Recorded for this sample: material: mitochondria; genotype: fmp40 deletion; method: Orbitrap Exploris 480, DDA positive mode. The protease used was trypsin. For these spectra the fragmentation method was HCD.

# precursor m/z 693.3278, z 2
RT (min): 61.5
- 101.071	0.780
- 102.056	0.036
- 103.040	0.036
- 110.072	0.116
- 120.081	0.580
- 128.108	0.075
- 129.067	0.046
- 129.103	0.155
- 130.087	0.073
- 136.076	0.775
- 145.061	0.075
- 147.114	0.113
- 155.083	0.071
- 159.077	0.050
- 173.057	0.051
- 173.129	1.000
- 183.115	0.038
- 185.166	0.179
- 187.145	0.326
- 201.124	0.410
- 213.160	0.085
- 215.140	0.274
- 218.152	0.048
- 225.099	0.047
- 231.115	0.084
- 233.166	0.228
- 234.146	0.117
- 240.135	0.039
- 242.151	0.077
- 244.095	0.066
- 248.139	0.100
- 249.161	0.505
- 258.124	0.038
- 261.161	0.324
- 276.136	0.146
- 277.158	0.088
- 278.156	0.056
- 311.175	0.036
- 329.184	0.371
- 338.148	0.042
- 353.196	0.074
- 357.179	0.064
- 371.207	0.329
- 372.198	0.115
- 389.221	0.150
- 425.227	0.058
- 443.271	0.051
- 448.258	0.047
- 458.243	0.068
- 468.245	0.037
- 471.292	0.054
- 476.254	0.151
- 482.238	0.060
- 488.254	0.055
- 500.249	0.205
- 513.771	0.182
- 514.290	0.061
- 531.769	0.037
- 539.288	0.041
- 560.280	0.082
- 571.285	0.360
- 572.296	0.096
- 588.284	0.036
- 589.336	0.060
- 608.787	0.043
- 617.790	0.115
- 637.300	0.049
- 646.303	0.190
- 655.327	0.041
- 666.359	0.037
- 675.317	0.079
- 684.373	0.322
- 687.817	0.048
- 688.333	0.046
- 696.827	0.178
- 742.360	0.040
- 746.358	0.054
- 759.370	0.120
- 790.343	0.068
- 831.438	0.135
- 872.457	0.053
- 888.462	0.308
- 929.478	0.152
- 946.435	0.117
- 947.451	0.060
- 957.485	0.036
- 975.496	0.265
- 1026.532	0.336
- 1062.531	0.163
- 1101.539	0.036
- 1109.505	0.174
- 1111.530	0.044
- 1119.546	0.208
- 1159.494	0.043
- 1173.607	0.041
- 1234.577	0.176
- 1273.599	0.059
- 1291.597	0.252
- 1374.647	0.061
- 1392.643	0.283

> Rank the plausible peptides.
#1 YIYGVDSYFMK, probability 99%

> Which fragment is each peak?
{"imm. F": 120.081, "y1-H2O": 129.103, "y1-NH3": 130.087, "imm. Y": 136.076, "y1": 147.114, "a2": 249.161, "b2": 277.158, "y2": 278.156, "y3": 425.227, "y4": 588.284, "y5": 675.317, "y6": 790.343, "y8": 946.435, "y9": 1109.505}